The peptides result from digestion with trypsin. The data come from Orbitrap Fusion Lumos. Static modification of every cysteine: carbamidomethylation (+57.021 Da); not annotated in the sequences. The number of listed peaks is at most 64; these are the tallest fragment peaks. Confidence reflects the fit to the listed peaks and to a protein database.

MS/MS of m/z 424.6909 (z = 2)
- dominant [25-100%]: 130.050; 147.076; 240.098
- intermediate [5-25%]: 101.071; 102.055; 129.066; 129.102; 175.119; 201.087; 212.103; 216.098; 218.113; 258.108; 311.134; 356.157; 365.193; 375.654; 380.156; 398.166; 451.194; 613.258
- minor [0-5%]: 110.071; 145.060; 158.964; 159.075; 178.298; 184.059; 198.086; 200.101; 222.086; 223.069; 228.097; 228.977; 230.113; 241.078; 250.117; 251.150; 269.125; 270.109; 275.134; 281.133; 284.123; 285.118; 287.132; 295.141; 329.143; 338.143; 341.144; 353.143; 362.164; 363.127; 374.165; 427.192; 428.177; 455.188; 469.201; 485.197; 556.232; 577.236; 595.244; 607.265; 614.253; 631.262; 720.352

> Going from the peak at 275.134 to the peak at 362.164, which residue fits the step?
Taking the difference yields 87.030, in agreement with serine (S), residue mass 87.032.

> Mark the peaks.
101.07	imm. Q
102.06	a1
129.07	y1-H2O
130.05	y1-NH3
145.06	int(SG)
147.08	y1
159.08	int(AS)
198.09	int(ASG-H2O)
200.10	y2-H2O
201.09	y2-NH3
216.10	int(ASG)
218.11	y2
230.11	a2
240.10	b2-H2O
241.08	b2-NH3
258.11	b2
269.13	int(QAS-H2O)
275.13	y3
287.13	int(QAS)
311.13	b3-H2O
329.14	b3
362.16	y4
398.17	b4-H2O
469.20	b5-H2O
556.23	b6-H2O
613.26	b7-H2O
614.25	b7-NH3
631.26	b7

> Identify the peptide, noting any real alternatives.
EQASASGAQ, very high

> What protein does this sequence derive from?
Semenogelin-2 (SEMG2, Q02383), residues 174 to 182.

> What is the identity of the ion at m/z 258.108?
Peak at m/z 258.108, assigned b2: the first 2 residues (EQ), charge 1+.